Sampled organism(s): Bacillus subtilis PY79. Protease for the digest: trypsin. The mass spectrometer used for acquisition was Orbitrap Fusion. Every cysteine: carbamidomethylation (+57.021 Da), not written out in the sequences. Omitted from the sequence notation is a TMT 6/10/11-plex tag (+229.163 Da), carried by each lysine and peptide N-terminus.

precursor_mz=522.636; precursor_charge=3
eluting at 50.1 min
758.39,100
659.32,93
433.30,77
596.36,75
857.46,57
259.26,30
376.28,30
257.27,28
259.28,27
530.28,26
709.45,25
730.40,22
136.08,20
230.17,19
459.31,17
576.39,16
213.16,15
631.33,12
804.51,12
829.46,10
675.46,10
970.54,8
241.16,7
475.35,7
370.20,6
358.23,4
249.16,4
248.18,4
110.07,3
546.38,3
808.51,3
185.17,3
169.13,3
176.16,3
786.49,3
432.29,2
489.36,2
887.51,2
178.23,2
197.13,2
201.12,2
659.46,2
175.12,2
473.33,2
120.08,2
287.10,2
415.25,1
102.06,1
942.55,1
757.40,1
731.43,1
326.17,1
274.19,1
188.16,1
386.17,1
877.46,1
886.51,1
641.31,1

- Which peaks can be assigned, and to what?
  E immonium 102.06; Y immonium 136.08; int. VI-CO 185.17; int. VI 213.16; intact tag 230.17; b1 358.23; y1 376.28; b2 415.25; y2 433.30; b3 530.28; y3 596.36; a4 631.33; b4-H2O 641.31; b4 659.32; y4 709.45; a5 730.40; b5 758.39; y5 808.51; a6 829.46; b6 857.46; a7 942.55; b7 970.54

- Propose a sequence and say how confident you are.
  QGDEVVIYGK
Chance of being right: 99%
Other contenders: none